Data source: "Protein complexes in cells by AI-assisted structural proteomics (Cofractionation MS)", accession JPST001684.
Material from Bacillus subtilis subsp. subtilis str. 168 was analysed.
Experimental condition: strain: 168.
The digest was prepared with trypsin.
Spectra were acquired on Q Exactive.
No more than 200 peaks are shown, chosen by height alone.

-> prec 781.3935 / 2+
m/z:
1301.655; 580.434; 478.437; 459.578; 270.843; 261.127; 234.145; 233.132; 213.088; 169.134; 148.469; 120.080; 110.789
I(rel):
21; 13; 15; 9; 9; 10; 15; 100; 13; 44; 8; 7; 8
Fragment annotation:
y_2 +SK 234.15
y_12 1301.66
b_2 +M(+15.99)L 261.13
a_2 233.13
internal PD 213.09
Top candidate: M(+15.99)LPDLQEGDTVLSK [toss-up]
Observed mass: 1560.772 Da